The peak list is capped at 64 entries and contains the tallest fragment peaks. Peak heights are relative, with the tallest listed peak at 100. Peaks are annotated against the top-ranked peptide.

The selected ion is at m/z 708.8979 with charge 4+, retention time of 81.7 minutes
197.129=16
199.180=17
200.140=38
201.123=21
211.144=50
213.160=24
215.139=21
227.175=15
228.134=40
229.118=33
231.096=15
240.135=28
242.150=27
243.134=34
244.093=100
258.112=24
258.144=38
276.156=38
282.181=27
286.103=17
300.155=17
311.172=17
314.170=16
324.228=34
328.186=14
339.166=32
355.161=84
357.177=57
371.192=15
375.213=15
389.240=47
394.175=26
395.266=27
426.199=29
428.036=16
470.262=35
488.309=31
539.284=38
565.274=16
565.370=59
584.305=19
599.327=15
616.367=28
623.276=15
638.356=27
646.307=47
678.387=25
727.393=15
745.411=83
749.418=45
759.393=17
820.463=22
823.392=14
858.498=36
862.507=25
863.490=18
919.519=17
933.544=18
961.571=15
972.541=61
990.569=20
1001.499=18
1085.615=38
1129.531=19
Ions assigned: {"240.135": "int PAA", "242.150": "b3", "258.144": "y2-H2O", "276.156": "y2", "282.181": "int APL", "300.155": "int DAL", "324.228": "int PLL", "328.186": "int VLD", "339.166": "int ELN-H2O", "355.161": "int PAAD", "357.177": "int ELN", "371.192": "int IEQ", "389.240": "y3", "395.266": "int APLL", "426.199": "int PAADA", "470.262": "int ELNI", "488.309": "y4", "539.284": "int PAADAL", "565.370": "b6", "599.327": "y10-NH3²⁺", "616.367": "y5", "727.393": "y6-H2O", "745.411": "y6", "759.393": "y13²⁺", "858.498": "y7", "919.519": "b10", "972.541": "y8", "990.569": "b11", "1085.615": "y9"}
Plausible peptides:
1. AVAPLLPAADALVLDSTELNIEQVIEK (0.99)
Modifications: none; Calculated monoisotopic mass: 2831.5532 Da; Precursor error: +3.3 ppm; Bonds covered: 13 of 26; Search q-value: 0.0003; Source protein: Cytidylate kinase (cmk, A0A331Y8A5); Residues: 189-215; Measured neutral mass: 2831.562 Da; Residues the ladder does not order: A1-A3, P4-L6, P7-D10, L12-L14, D15-E18, E26-K27

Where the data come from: Source species: Klebsiella pneumoniae. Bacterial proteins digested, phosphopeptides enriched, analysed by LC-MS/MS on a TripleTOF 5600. Recorded for this sample: extract: phosphopeptide enrichment. Cleaved with trypsin. Tandem mass spectra were obtained on TripleTOF 5600.